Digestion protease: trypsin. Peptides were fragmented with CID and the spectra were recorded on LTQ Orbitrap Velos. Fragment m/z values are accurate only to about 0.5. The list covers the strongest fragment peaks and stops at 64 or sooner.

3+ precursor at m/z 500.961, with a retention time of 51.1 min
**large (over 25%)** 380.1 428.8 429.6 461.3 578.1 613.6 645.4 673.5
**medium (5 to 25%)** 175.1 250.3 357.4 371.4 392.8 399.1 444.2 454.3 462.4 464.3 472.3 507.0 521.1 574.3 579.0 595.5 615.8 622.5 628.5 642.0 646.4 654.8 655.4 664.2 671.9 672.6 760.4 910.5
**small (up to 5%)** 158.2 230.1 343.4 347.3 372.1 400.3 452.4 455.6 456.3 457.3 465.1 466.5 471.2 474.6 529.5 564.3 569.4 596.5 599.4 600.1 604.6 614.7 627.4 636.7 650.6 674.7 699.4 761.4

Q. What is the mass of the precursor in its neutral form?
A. 1499.861 Da, i.e. (m/z − 1.00728) × 3.

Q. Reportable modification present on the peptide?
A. Yes, the peptide carries a TMT 6/10/11-plex tag on the N-terminus.

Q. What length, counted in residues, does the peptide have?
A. Number of residues: 11.

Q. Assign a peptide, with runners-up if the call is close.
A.
#1 (tmt)-LRLEDAINATR	99%

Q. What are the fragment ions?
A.
mz,ion
175.1,y1
250.3,b2 2+
343.4,b1
347.3,y3
371.4,b4 2+
428.8,b5 2+
461.3,y4
462.4,y4 13C
464.3,b6 2+
521.1,b7 2+
574.3,y5
578.1,b8 2+
613.6,b9 2+
645.4,y6
646.4,y6 13C
664.2,b10 2+
760.4,y7